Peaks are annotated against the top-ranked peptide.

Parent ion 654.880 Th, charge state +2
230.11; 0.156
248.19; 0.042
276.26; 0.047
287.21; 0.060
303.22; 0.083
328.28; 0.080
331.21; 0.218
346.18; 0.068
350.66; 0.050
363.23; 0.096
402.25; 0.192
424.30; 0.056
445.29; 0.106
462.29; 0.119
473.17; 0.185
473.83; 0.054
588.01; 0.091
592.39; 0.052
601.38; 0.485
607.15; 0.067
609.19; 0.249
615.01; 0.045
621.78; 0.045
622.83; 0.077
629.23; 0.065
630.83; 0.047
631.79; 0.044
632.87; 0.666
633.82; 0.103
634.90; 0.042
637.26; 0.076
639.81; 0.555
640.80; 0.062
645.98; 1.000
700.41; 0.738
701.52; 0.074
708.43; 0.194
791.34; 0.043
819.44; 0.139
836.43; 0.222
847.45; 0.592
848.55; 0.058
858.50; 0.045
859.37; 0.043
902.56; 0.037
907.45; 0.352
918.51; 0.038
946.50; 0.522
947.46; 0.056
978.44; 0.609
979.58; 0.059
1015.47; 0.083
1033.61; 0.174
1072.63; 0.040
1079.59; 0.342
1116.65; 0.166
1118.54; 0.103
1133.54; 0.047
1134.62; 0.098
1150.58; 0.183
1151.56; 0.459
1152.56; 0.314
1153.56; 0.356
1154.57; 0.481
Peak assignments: 276.26 y2 +TR, 363.23 y3 +S, 462.29 y4 +V, 609.19 y5 +F, 708.43 y6 +V, 836.43 y7 +Q, 907.45 y8 +A, 978.44 y9 +A, 331.21 b1 +(+229.16)-T, 402.25 b2 +A, 473.17 b3 +A, 601.38 b4 +Q, 700.41 b5 +V, 847.45 b6 +F, 946.50 b7 +V, 1033.61 b8 +S, 1134.62 b9 +T, 346.18 y3-NH3, 1015.47 b8-H2O, 1116.65 b9-H2O, 303.22 a1, 445.29 a3, 918.51 a7, 819.44 y7-NH3 or a6, 645.98 precursor-H2O^2, 701.52 b5 M+1, 848.55 b6 M+1, 947.46 b7 M+1, 979.58 y9 M+1
Proposed peptides:
1. (+229.16)-TAAQVFVSTR (99%)
Chemical formula: C55[13C]4H98N15[15N]O17
Backbone bonds with an ion: 9 of 9
Taxon: Mus musculus
Residues whose order the peaks leave open: none

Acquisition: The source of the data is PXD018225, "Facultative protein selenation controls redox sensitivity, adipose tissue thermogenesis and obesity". The sample is from Mus musculus. The enzyme used for digestion was trypsin. MS instrument: LTQ Orbitrap Velos | fragmentation: CID. Fragments were measured at unit resolution, so match them within 0.5 m/z.